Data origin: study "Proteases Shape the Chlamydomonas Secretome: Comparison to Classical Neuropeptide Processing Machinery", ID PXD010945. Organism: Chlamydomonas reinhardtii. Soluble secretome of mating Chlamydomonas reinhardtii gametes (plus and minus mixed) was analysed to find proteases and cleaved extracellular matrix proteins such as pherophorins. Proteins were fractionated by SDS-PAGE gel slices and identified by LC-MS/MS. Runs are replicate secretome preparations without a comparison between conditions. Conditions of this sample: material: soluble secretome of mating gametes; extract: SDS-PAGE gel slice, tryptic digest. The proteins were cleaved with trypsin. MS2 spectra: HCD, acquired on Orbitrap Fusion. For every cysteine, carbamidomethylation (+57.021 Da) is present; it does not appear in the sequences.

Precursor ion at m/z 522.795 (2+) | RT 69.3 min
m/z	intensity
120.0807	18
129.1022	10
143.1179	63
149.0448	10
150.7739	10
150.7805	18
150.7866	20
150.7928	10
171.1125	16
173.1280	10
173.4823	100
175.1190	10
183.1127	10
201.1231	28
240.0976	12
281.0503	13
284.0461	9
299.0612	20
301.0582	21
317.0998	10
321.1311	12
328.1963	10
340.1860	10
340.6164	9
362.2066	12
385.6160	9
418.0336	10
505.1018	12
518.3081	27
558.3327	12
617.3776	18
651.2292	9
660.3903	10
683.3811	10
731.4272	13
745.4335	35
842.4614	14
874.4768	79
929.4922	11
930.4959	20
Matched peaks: 874.4768 y7, 143.1179 a2, 745.4335 y6, 518.3081 y4, 120.0807 immonium F, 617.3776 y5, 171.1125 b2, 362.2066 y3, 683.3811 b6
Plausible peptides:
* AVEQVRPVF - confident, 99%
PTMs: none | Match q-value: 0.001 | Precursor neutral mass: 1043.575 Da | Specificity: one end was not made by the enzyme